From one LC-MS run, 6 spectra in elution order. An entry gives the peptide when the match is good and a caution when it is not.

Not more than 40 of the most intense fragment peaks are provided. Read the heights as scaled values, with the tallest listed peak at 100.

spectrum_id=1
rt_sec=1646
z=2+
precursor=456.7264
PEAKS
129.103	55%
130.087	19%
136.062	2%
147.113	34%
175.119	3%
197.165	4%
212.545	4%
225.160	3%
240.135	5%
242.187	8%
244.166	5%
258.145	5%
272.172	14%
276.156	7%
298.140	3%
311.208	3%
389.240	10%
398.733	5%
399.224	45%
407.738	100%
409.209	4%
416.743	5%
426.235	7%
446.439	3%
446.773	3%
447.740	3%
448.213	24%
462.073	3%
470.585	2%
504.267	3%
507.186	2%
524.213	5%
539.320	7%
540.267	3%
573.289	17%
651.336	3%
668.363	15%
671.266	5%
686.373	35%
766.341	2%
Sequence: KLS(ph)DLEK
Conf.: near certain, 98%
Peak annotations: precursor-H3PO4++ (407.738) | y1-H2O+ (129.103) | y6-H3PO4+ (686.373) | y1+ (147.113) | precursor-NH3++ (448.213) | y1-NH3+ (130.087) | y5-H3PO4+ (573.289) | b6-H3PO4+ (668.363) | y3+ (389.240) | b2+ (242.187) | y2+ (276.156) | b4-H3PO4+ (426.235) | b5-H3PO4+ (539.320) | y2-H2O+ (258.145) | y5+ (671.266) | b4+ (524.213) | y4+ (504.267) | b3-H3PO4+ (311.208) | b2-NH3+ (225.160) | b4-NH3+ (507.186) | b6+ (766.341)

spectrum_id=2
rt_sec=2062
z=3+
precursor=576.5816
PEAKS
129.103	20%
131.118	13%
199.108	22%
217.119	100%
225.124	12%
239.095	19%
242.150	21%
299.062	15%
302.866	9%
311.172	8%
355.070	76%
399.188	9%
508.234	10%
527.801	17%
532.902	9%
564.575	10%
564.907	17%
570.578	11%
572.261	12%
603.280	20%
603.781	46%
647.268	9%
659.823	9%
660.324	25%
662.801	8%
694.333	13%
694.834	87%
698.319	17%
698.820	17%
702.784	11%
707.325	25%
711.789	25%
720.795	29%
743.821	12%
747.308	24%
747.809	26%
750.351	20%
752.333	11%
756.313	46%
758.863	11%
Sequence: unknown

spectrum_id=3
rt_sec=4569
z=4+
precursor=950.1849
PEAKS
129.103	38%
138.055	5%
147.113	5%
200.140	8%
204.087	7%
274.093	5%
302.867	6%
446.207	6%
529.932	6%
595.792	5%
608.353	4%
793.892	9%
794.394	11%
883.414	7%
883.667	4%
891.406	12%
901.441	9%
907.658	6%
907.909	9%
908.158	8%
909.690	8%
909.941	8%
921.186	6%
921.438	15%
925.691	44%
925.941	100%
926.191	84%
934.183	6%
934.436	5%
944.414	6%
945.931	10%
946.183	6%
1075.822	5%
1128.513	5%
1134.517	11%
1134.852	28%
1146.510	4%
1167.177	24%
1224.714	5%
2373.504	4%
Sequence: VAKPDLVHQEAVDKEESY(ph)ESSGEHESLTM(ox)ESLK
Conf.: long shot, 10%
Other candidates: VAKPDLVHQEAVDKEES(ph)YESSGEHESLTM(ox)ESLK, long shot, 10%; VAKPDLVHQEAVDKEESYES(ph)SGEHESLTM(ox)ESLK, long shot, 10%; VAKPDLVHQEAVDKEESYESS(ph)GEHESLTM(ox)ESLK, long shot, 10%
Peak annotations (first sequence): precursor-H3PO4++++ M+1 (925.941) | precursor-H3PO4++++ M+2 (926.191) | precursor-H3PO4++++ (925.691) | y1-H2O+ (129.103) | y30+++ (1167.177) | precursor-NH3++++ (945.931) | y31++++ M+1 (907.909) | y31++++ M+2 (908.158) | y31++++ (907.658) | precursor-NH3++++ M+1 (946.183) | precursor-CH4SO++++ (934.183) | y1+ (147.113) | precursor-CH4SO++++ M+1 (934.436) | y10++ (595.792)

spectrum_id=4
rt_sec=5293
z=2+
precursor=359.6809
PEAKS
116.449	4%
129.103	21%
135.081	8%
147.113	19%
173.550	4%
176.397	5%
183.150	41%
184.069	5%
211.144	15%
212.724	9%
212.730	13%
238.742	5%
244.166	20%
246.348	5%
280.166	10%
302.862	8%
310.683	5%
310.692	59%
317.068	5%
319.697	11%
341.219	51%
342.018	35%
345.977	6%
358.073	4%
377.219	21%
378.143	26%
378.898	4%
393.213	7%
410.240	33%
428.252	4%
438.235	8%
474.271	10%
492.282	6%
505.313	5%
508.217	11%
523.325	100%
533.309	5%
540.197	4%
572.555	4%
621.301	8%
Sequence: unknown

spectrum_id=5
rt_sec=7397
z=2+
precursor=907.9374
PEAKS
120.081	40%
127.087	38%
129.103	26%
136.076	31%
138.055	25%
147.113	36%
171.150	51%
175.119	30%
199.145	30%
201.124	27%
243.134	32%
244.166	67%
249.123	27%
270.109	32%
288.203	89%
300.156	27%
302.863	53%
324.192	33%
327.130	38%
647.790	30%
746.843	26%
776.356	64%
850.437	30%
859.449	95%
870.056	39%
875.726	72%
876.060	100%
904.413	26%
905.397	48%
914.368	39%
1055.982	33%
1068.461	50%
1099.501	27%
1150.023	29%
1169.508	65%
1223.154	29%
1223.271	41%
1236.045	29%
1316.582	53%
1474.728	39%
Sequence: none found

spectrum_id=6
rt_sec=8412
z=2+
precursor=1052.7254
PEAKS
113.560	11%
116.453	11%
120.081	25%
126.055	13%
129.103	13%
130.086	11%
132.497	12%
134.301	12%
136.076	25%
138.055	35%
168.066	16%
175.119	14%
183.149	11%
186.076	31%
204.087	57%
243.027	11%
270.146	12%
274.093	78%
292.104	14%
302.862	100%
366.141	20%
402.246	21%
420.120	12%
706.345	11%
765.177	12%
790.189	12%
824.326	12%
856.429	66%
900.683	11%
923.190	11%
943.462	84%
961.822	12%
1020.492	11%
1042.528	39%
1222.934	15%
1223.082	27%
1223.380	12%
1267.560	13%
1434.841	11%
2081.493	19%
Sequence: no peptide assigned

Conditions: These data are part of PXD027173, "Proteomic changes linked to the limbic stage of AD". Sample organism: Homo sapiens. Postmortem brain regions affected in the limbic stage of Alzheimer's disease (Braak III-IV) were compared with control brains by global proteomics, acetylation stoichiometry and phosphoproteomics. The regions are total hippocampus, CA1, entorhinal cortex and perirhinal cortex. Only 7 runs are deposited here, all from Alzheimer's disease tissue, mostly phosphoproteome runs. The proteins were cleaved with trypsin. Peptides were fragmented with HCD and the spectra were recorded on Q Exactive HF.